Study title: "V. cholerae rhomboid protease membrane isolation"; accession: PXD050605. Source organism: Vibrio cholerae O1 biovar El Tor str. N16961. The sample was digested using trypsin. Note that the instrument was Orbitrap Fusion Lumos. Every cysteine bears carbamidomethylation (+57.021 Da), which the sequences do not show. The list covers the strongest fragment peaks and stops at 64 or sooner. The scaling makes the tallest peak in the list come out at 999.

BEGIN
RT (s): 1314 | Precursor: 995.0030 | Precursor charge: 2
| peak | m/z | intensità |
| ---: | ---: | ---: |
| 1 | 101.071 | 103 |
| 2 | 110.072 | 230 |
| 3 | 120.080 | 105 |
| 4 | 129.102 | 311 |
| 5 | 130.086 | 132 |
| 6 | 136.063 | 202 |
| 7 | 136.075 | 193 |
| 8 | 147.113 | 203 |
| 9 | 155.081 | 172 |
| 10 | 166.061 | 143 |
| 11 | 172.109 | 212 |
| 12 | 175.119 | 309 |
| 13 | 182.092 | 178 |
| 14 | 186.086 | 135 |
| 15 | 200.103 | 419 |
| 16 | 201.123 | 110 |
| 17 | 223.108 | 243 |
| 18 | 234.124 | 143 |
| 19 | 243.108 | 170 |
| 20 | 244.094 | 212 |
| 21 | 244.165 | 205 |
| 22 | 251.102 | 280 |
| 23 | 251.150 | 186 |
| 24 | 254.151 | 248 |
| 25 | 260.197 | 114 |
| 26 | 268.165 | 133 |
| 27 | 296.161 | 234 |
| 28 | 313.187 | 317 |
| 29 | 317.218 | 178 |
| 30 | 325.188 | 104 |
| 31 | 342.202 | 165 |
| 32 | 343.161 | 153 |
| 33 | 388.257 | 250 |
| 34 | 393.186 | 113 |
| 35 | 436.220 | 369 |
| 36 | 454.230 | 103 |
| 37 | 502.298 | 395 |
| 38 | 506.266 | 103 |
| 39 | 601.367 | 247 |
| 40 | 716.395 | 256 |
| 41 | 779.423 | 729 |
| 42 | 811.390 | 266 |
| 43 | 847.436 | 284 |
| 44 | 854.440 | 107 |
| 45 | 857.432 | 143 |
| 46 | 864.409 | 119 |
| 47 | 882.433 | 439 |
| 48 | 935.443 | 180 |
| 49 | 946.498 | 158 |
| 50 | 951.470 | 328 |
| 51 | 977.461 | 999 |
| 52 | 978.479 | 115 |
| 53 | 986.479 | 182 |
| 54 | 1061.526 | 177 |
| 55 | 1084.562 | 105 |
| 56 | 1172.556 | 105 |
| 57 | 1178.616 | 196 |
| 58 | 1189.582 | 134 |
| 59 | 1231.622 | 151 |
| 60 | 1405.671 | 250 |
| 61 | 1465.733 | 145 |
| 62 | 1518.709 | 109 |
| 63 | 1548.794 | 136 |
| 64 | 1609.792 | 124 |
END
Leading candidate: QAIGTLSEQDVMDVNAGLK, 99%
Mods: none; Molecular formula: C83H141N23O31S; Explained intensity: 38%; Bond coverage: 14 of 18; Protein match: Outer membrane protein TolC (tolC, Q9K2Y1); Location: 416-434; Protein's organism: Vibrio cholerae; Observed mass: 1987.991 Da
Interpreted peaks:
101.071 → a1
129.102 → y1-H2O
130.086 → y1-NH3
147.113 → y1
172.109 → a2
182.092 → b2-H2O
200.103 → b2
243.108 → internal-NAG
260.197 → y2
296.161 → b3-NH3
313.187 → b3
317.218 → y3
343.161 → internal-QDV
388.257 → y4
454.230 → b5-NH3
502.298 → y5
601.367 → y6
716.395 → y7
847.436 → y8
946.498 → y9
986.479 → prec-NH3 2+
1061.526 → y10
1172.556 → y11-NH3
1189.582 → y11
1405.671 → y13